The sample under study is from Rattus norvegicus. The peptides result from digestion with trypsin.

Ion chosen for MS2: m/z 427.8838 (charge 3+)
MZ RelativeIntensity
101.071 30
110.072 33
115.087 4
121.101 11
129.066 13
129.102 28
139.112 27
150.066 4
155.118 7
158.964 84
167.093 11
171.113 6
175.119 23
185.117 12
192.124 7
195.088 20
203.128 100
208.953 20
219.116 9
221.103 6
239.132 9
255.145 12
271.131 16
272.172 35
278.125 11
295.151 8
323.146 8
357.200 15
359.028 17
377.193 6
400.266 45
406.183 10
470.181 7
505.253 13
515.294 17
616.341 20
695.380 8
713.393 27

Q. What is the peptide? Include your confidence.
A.
1. GAGHM(ox)VPTDKPR (0.99)

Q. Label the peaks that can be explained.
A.
400.27	y3+
272.17	y2+
110.07	H immonium
101.07	a2+
713.39	y6+
175.12	y1+
195.09	int. GH
616.34	y5+
515.29	y4+
357.20	y6++
505.25	b6-CH4SO+
129.07	b2+
255.15	y2-NH3+
167.09	int. GH-CO
406.18	b5-CH4SO+
295.15	a4+
323.15	b4+
695.38	y6-H2O+
192.12	y3-NH3++
470.18	b5+